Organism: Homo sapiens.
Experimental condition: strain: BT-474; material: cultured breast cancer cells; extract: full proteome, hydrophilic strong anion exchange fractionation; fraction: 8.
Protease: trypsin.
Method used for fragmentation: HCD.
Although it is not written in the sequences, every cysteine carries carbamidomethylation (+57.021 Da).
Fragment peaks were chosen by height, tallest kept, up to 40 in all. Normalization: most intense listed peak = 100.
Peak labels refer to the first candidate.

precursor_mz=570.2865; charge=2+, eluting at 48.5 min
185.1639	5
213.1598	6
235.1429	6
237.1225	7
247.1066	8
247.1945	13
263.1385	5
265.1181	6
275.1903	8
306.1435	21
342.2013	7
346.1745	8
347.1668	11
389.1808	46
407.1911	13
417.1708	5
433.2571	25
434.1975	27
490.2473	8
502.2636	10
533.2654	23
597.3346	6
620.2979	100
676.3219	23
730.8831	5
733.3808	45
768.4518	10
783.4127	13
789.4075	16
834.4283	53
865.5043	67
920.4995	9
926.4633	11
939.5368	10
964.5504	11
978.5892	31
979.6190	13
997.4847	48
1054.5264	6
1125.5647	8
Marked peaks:
347.1668 → y(3)
434.1975 → y(4)
533.2654 → y(5)
620.2979 → y(6)
733.3808 → y(7)
834.4283 → y(8)
997.4847 → y(9)
306.1435 → b(2)
407.1911 → b(3)
417.1708 → y(4)-NH3
490.2473 → y(9)-H2O^2
389.1808 → b(3)-H2O
502.2636 → b(4)-H2O
237.1225 → int(YT-CO)
247.1066 → int(YT-H2O)
265.1181 → int(YT)
Putative peptide: (carb)-VYTLSVSGDR
Confidence: 0.99
Mods: carbamylation on the N-terminus; Formula: C48H78N14O18; Explained intensity: 57%; Bond coverage: 7 of 9; Organism: Homo sapiens